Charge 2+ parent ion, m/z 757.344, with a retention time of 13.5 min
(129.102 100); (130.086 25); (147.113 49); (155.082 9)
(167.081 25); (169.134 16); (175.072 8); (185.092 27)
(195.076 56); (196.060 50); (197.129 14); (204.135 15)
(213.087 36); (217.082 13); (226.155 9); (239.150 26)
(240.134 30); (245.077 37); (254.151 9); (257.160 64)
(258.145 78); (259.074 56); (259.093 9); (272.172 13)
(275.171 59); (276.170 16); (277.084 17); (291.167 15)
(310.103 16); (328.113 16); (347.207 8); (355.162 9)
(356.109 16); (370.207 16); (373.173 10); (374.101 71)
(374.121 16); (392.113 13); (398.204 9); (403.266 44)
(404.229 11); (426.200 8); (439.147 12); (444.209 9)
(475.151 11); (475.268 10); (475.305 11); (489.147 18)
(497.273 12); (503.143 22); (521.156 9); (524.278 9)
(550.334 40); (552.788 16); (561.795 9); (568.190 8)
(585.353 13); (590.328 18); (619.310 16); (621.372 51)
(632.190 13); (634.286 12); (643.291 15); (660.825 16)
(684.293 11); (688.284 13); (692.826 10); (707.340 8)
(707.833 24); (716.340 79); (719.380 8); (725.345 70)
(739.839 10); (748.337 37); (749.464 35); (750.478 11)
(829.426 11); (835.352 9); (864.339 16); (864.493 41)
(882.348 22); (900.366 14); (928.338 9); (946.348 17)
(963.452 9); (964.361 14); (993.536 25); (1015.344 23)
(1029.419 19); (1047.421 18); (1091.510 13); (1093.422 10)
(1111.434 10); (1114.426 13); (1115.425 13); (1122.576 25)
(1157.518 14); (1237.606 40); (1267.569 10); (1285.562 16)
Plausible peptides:
1. EM[+15.9949]DEEDKAFKQK, 99%
PTMs: oxidation on M2
Calculated monoisotopic mass: 1512.6766 Da
Share of listed intensity explained: 59%
Bond coverage: 11 of 11
Fragment annotation:
y1-H2O+ 129.102
y2-NH3+ 258.145
b3-H2O+ 374.101
parent-CH4SO++ 725.345
y2-H2O+ 257.160
y2+ 275.171
b2-H2O+ 259.074
y5+ 621.372
y1+ 147.113
y3+ 403.266
y7+ 864.493
y10+ 1237.606
y4+ 550.334
parent-H2O++ 748.337
b2-CH4SO+ 213.087
y6+ 749.464
y9+ 1122.576
y1-NH3+ 130.086
y8+ 993.536
b4-H2O+ 503.143
internal DEED 489.147
b9-CH4SO+ 1047.421
b2+ 277.084
b8-H2O+ 946.348
internal DEE 374.121
y9-H2O++ 552.788
b3-CH4SO+ 328.113
y11-CH4SO++ 660.825
internal DEE-H2O 356.109
y10++ 619.310
b8+ 964.361
b3+ 392.113
b5-H2O+ 632.190
y8++ 497.273
b11++ 684.293
internal FKQ 404.229
internal KAFK 475.305
b9-H2O+ 1093.422
internal AFKQ 475.268
y11++ 692.826
internal EDK 373.173
b9+ 1111.434
b4+ 521.156
internal EDKA 444.209
internal EDK-H2O 355.162
y9++ 561.795
internal KAF 347.207

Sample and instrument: Material from Homo sapiens was analysed. Recorded for this sample: clinical group: histologically normal; time: fetal; material: ovary; extract: basic reversed-phase peptide fractionation; method: basic reversed-phase fractionation, LTQ Orbitrap Elite; fraction: 04. Proteins were subjected to digestion with trypsin. Tandem mass spectra were obtained by HCD.